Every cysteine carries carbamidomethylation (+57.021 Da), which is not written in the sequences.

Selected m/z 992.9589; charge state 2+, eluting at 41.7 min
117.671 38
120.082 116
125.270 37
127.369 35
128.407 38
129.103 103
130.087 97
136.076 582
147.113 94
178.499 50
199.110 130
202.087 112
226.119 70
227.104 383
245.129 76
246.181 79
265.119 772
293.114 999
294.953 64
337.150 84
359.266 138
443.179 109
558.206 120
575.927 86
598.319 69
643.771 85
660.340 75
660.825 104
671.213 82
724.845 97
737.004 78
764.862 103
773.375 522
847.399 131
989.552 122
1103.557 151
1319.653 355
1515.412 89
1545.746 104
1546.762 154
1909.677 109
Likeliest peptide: YEFPETDDEEENKLVK, secure, 99%
Calculated monoisotopic mass: 1983.8949 Da; Explained intensity: 77%; Taxon: Homo sapiens; Observed mass: 1983.903 Da; Order not fixed by the main ion series: Y1-E2, T6-D7, D8-K13
Labelled peaks: 120.082 -> Imm-F, 129.103 -> y1-H2O, 130.087 -> y1-NH3, 136.076 -> Imm-Y, 147.113 -> y1, 199.110 -> int. PE-CO, 227.104 -> int. PE, 245.129 -> int. FP, 246.181 -> y2, 265.119 -> a2, 293.114 -> b2, 359.266 -> y3, 443.179 -> int. PETD, 558.206 -> int. PETDD, 724.845 -> y12++, 764.862 -> y13-NH3++, 773.375 -> y13++, 1103.557 -> y9, 1319.653 -> y11, 1545.746 -> y13, 1546.762 -> y13 isotope

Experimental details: In terms of species, the sample is from Homo sapiens. Which fragmentation method? HCD.